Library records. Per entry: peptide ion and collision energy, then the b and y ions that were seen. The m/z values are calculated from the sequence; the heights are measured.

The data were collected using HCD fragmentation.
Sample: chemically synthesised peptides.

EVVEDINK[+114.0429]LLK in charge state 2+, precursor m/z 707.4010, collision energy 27
147.113 23 y(1)
229.118 72 b(2)
260.197 19 y(2)
328.187 18 b(3)
373.281 11 y(3)
457.229 11 b(4)
479.290 4 y(7)++
543.811 18 y(8)++
572.256 8 b(5)
593.346 93 y(9)++
615.419 11 y(4)
642.880 6 y(10)++
685.340 5 b(6)
729.462 39 y(5)
799.383 3 b(7)
842.546 26 y(6)
957.573 79 y(7)
1041.521 4 b(8)
1086.615 100 y(8)
1154.605 4 b(9)
1185.684 69 y(9)
1267.689 10 b(10)

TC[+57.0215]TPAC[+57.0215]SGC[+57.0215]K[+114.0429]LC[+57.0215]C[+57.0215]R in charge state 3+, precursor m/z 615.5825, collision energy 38
175.119 33 y(1)
262.086 55 b(2)
335.150 23 y(2)
363.133 12 b(3)
495.180 98 y(3)
505.720 9 y(6)++
577.747 10 y(8)++
608.264 100 y(4)
657.762 11 y(9)++
741.807 38 y(11)++
850.402 46 y(5)
1010.433 29 y(6)
1067.454 62 y(7)
1154.486 94 y(8)
1314.517 67 y(9)
1385.554 39 y(10)

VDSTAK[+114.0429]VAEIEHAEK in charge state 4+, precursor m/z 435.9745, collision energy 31
147.113 80 y(1)
215.103 50 b(2)
276.155 20 y(2)
347.193 24 y(3)
363.693 29 y(6)++
428.214 27 y(7)++
463.733 64 y(8)++
480.588 13 y(12)+++
484.251 59 y(4)
513.267 22 y(9)++
613.294 79 y(5)
634.336 48 y(10)++
669.854 23 y(11)++
726.378 65 y(6)
855.421 51 y(7)
926.458 100 y(8)
1025.526 42 y(9)

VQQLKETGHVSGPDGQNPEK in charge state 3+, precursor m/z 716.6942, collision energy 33
147.113 10 y(1)
228.134 53 b(2)
276.155 4 y(2)
356.193 29 b(3)
373.208 39 y(3)
442.709 11 y(8)++
469.277 5 b(4)
471.220 5 y(9)++
487.251 14 y(4)
511.275 75 b(9)++
514.736 3 y(10)++
560.809 18 b(10)++
564.270 4 y(11)++
604.325 16 b(11)++
615.310 1 y(5)
632.836 12 b(12)++
672.331 34 y(6)
711.834 7 y(14)++
726.414 5 b(6)
738.876 8 b(14)++
767.386 6 b(15)++
776.355 9 y(15)++
787.358 5 y(7)
827.462 3 b(7)
831.416 9 b(16)++
840.403 27 y(16)++
884.411 32 y(8)
888.437 19 b(17)++
896.945 25 y(17)++
941.432 42 y(9)
960.974 28 y(18)++
1001.485 2 b(19)++
1021.543 17 b(9)
1025.003 3 y(19)++
1028.464 100 y(10)
1127.533 21 y(11)
1264.592 3 y(12)
1321.613 1 y(13)

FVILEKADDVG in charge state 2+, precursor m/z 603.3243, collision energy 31
175.108 7 y(2)
247.144 100 b(2)
360.228 22 b(3)
473.312 2 b(4)
480.256 2 y(9)++
516.274 4 b(9)++
602.355 7 b(5)
604.294 16 y(6)
733.336 30 y(7)
801.487 2 b(7)
846.420 40 y(8)
916.514 3 b(8)
959.504 56 y(9)
1031.541 35 b(9)
1058.573 3 y(10)

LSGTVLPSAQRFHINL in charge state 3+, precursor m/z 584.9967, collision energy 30
132.102 2 y(1)
201.123 44 b(2)
246.145 10 y(2)
258.145 18 b(3)
359.193 5 b(4)
359.229 4 y(3)
458.261 11 b(5)
496.288 4 y(4)
591.823 100 y(10)++
643.356 2 y(5)
648.365 43 y(11)++
697.881 20 b(13)++
748.423 6 y(13)++
754.423 1 b(14)++
776.933 34 y(14)++
799.457 3 y(6)
811.444 9 b(15)++
820.449 35 y(15)++
927.516 3 y(7)
998.553 3 y(8)
1085.585 5 y(9)
1182.638 69 y(10)
1295.722 6 y(11)

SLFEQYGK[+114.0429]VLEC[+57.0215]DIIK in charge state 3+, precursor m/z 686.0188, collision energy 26
147.113 6 y(1)
201.123 36 b(2)
260.197 4 y(2)
348.192 9 b(3)
373.281 2 y(3)
445.736 6 y(7)++
477.234 4 b(4)
488.308 2 y(4)
495.270 3 y(8)++
534.261 3 b(8)++
583.796 3 b(9)++
605.293 4 b(5)
616.339 4 y(9)++
640.338 1 b(10)++
644.850 9 y(10)++
648.339 13 y(5)
726.382 15 y(11)++
768.356 4 b(6)
777.381 34 y(6)
790.411 14 y(12)++
825.378 1 b(7)
842.388 2 b(13)++
854.932 25 y(13)++
890.465 36 y(7)
928.467 100 y(14)++
989.534 16 y(8)
1067.516 5 b(8)
1166.584 5 b(9)
1288.693 4 y(10)
1451.756 2 y(11)

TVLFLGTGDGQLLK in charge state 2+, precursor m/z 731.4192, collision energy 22
147.113 13 y(1)
201.123 49 b(2)
260.197 10 y(2)
314.207 53 b(3)
373.281 6 y(3)
461.276 45 b(4)
501.285 5 y(10)++
558.361 7 y(5)
574.360 32 b(5)
574.819 12 y(11)++
631.361 55 y(12)++
673.388 6 y(6)
680.895 1 y(13)++
730.409 27 y(7)
732.429 6 b(7)
789.451 1 b(8)
831.457 19 y(8)
888.479 100 y(9)
904.477 2 b(9)
1001.563 39 y(10)
1089.557 2 b(11)
1148.631 28 y(11)
1202.642 3 b(12)
1261.715 15 y(12)
1315.726 4 b(13)

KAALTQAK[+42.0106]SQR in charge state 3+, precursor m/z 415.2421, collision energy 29
175.119 17 y(1)
195.608 1 y(3)++
200.139 2 b(2)
243.158 1 b(5)++
271.176 9 b(3)
280.661 14 y(4)++
303.178 14 y(2)
307.187 1 b(6)++
316.180 6 y(5)++
384.261 25 b(4)
390.210 100 y(3)
485.308 11 b(5)
560.315 58 y(4)
613.367 15 b(6)
631.352 68 y(5)
684.404 16 b(7)
759.411 7 y(6)

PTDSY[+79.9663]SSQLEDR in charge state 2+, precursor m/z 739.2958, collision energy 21
175.119 43 y(1)
199.108 46 b(2)
290.146 51 y(2)
314.135 49 b(3)
401.167 13 b(4)
419.188 53 y(3)
532.273 59 y(4)
640.246 18 y(10)++
644.196 39 b(5)
690.769 65 y(11)++
731.228 15 b(6)
834.395 69 y(7)
946.319 21 b(8)
1059.403 39 b(9)
1077.425 40 y(8)
1164.457 64 y(9)
1188.446 18 b(10)
1279.484 100 y(10)
1303.473 43 b(11)
1380.531 13 y(11)

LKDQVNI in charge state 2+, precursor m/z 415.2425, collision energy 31
132.102 100 y(1)
242.186 45 b(2)
243.140 4 b(4)++
246.145 54 y(2)
292.674 4 b(5)++
349.695 3 b(6)++
357.213 32 b(3)
358.701 4 y(6)++
485.272 64 b(4)
584.340 47 b(5)
698.383 36 b(6)
716.394 31 y(6)

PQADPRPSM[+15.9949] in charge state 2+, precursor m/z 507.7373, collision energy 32
166.053 11 y(1)
226.119 25 b(2)
297.156 5 b(3)
350.138 8 y(3)
412.183 21 b(4)
603.292 100 y(5)
789.356 11 y(7)
917.415 6 y(8)

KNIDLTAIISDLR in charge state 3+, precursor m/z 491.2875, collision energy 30
175.119 6 y(1)
288.203 70 y(2)
302.177 9 y(5)++
356.229 2 b(3)
358.719 2 y(6)++
403.230 12 y(3)
471.256 6 b(4)
490.262 90 y(4)
584.340 9 b(5)
603.346 100 y(5)
685.388 10 b(6)
716.430 19 y(6)
756.425 74 b(7)
787.467 13 y(7)
869.509 31 b(8)
888.515 1 y(8)